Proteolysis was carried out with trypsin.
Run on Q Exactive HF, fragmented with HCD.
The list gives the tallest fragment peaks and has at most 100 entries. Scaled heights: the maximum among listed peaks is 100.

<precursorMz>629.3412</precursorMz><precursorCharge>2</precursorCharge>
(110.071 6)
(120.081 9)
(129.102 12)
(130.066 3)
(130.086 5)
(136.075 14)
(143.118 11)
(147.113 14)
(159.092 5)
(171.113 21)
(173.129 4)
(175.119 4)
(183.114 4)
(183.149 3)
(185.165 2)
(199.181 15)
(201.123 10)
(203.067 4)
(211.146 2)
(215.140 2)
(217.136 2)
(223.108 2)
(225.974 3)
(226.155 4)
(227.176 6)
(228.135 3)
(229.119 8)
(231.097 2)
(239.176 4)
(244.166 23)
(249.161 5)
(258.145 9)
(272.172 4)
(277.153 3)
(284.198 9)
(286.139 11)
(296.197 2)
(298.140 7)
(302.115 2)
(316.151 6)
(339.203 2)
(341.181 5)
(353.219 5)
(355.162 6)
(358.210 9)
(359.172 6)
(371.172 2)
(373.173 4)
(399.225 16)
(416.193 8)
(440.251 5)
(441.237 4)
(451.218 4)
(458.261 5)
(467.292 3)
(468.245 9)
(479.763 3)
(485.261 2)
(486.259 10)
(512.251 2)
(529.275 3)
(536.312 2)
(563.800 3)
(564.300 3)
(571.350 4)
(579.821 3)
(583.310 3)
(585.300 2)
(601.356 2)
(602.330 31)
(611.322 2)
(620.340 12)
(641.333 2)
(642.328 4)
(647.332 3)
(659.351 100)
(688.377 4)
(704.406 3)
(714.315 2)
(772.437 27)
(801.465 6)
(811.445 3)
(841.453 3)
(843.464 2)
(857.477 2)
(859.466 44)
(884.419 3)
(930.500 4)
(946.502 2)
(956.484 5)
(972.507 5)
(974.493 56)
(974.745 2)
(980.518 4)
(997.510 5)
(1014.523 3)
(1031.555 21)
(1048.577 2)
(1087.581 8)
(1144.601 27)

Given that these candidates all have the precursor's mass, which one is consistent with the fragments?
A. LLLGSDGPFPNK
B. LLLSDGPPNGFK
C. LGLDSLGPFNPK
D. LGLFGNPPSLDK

C fits best.

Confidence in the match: 90%
Explained peaks: 120.081 (imm(F)); 129.102 (y1-H2O+); 130.086 (y1-NH3+); 143.118 (a2+); 147.113 (y1+); 171.113 (b2+); 173.129 (int(SL-CO)); 183.114 (int(SL-H2O)); 201.123 (int(SL)); 203.067 (int(DS)); 226.155 (y2-H2O+); 229.119 (int(LD)); 244.166 (y2+); 258.145 (int(SLG)); 284.198 (b3+); 286.139 (int(GLD)); 298.140 (int(LDS-H2O)); 316.151 (int(LDS)); 341.181 (y3-NH3+); 358.210 (y3+); 359.172 (int(PFN)); 373.173 (int(GLDS)); 399.225 (b4+); 416.193 (int(GPFN)); 458.261 (a5+); 468.245 (b5-H2O+); 486.259 (b5+); 563.800 (y11-H2O++); 564.300 (y11-H2O++ isotope); 585.300 (y5-NH3+); 602.330 (y5+); 620.340 (precursor-H2O++); 642.328 (y6-NH3+); 659.351 (y6+); 772.437 (y7+); 841.453 (y8-H2O+); 859.466 (y8+); 956.484 (y9-H2O+); 974.493 (y9+); 997.510 (b10-NH3+); 1014.523 (b10+); 1087.581 (y10+); 1144.601 (y11+)
Likely interfering peptide: LITELWNAGIK, 2+, precursor 629.36. Ions: 227.176 (b2+); 688.377 (y6+); 801.465 (y7+); 930.500 (y8+); 1031.555 (y9+)